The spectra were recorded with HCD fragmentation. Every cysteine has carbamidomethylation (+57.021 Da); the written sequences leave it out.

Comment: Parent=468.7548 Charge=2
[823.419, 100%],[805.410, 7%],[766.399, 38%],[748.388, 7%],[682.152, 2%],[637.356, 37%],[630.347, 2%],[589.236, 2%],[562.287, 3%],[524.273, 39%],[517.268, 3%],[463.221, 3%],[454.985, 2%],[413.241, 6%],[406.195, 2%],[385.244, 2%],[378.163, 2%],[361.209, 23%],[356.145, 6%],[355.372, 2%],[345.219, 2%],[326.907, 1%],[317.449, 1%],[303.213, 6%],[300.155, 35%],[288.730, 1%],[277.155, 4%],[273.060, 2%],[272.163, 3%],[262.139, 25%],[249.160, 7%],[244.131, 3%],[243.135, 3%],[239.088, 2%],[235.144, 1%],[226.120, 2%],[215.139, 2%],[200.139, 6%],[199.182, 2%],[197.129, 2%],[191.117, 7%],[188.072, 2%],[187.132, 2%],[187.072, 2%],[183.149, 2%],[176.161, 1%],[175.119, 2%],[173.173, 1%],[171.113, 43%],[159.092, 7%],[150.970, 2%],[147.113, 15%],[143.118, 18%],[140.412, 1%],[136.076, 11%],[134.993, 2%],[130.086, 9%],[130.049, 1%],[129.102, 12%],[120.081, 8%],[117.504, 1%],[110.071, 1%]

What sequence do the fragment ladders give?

Neutral mass 935.495 Da (precursor m/z 468.7548, 2+).

y series, C-terminal end first, starting from the mass of water plus a proton (19.018):
y1 147.113: +128.095 = K
y2 262.139: +115.026 = D
y3 361.209: +99.070 = V
y4 524.273: +163.064 = Y
y5 637.356: +113.083 = L/I
y6 766.399: +129.043 = E
y7 823.419: +57.020 = G
Last y ion to MH+: 113.08 = L/I

Here is the b series, read from the N-terminus and starting from a proton (1.007):
b2 171.113: +170.106 = a gap, perhaps A + V, or G + L/I
b3 300.155: +129.042 = E
b4 413.241: +113.086 = L/I

Match = LGELYVDK, mass (calc.) = 935.496 Da. Note that the steps do not separate L from I.

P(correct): 99%
Fragment matches:
- 147.113: y1
- 262.139: y2
- 361.209: y3
- 524.273: y4
- 637.356: y5
- 766.399: y6
- 823.419: y7
- 171.113: b2
- 300.155: b3
- 413.241: b4
- 129.102: y1-H2O
- 130.086: y1-NH3
- 244.131: y2-H2O
- 748.388: y6-H2O
- 805.410: y7-H2O
- 143.118: a2
- 272.163: a3
- 385.244: a4
- 187.072: internal-GE
- 215.139: internal-EL-CO
- 243.135: internal-EL
- 249.160: internal-LY-CO
- 277.155: internal-LY
- 378.163: internal-YVD
- 406.195: internal-ELY
- 463.221: internal-GELY
- 136.076: Y immonium